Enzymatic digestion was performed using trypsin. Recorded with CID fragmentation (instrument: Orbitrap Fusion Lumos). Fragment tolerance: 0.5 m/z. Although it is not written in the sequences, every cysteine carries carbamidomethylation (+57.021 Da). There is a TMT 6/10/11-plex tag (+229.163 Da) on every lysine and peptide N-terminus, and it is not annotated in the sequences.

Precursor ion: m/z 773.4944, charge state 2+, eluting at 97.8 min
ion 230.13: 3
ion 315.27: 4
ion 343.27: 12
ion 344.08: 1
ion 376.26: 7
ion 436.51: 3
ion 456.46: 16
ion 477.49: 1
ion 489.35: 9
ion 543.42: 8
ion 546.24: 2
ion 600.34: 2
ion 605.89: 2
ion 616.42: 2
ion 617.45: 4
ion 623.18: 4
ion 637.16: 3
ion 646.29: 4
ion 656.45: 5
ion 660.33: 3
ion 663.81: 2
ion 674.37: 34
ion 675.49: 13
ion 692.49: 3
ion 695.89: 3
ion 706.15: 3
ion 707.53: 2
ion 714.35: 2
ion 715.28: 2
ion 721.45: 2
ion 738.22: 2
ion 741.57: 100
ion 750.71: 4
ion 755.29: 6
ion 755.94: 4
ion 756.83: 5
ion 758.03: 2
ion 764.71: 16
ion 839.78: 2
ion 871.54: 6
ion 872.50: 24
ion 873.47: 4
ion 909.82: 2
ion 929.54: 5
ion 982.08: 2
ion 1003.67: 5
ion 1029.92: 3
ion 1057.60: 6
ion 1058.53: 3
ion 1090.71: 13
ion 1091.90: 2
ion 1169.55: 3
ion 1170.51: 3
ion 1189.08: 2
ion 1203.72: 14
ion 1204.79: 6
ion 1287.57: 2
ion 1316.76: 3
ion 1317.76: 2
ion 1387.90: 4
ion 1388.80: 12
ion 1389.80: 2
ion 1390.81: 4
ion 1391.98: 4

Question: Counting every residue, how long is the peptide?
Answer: Number of residues: 10.

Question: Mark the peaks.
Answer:
- 376.26: y1+
- 489.35: y2+
- 617.45: y3+
- 1003.67: y7+
- 1090.71: y8+
- 1203.72: y9+
- 343.27: b1+
- 456.46: b2+
- 543.42: b3+
- 929.54: b7+
- 1057.60: b8+
- 315.27: a1+
- 674.37: b4+ or y4+
- 872.50: b6+ or y6+
- 764.71: precursor-H2O++
- 1058.53: b8+ 13C
- 1091.90: y8+ 13C
- 1204.79: y9+ 13C

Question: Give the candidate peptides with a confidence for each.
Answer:
1. IISMVVGQLK (0.99)

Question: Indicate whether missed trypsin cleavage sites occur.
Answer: The peptide contains none.

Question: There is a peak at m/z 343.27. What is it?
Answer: The peak at m/z 343.27 belongs to b1+, i.e. the first residue (I), charge 1+.

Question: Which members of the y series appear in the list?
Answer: y1, y2, y3, y7, y8 and y9.

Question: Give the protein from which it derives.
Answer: Nuclear transport factor 2 (NUTF2, P61970), residues 81 to 90.